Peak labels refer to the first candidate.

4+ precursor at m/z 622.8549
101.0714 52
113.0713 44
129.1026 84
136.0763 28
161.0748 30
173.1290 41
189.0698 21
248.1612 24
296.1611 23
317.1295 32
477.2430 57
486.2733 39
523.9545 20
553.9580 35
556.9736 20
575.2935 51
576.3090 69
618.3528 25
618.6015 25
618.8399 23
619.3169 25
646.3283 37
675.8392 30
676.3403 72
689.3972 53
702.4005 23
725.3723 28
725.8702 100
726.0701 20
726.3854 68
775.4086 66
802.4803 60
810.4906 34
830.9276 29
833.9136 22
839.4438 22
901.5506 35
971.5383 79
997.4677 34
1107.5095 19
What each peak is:
477.2430	y5
576.3090	y6 +V
689.3972	y7 +L
802.4803	y8 +I
901.5506	y9 +V
810.4906	y15²⁺
702.4005	y20³⁺
726.0701	y21³⁺ +A
296.1611	b3-NH3
101.0714	a1
618.3528	p-H2O⁴⁺
618.6015	p-NH3⁴⁺
Suggested sequence: QALADAGLEPKDIHKVILVGGSTR
Probability correct: 0.45
Other possibilities: QALADAGLEPKDIHKVLLVGGSTR (0.45)
The I/L forms fit the peaks equally well.

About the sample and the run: The sample was taken from Desulfofundulus sp. TPOSR. Sample details: strain: TPOSR (DSM 110707); genome: GCF_011393055.1; material: cells; treatment: lactate (20 mM) as electron donor; time: mid-exponential phase. The digest was prepared with trypsin. Mass spectrometer Orbitrap Exploris 480, fragmentation HCD.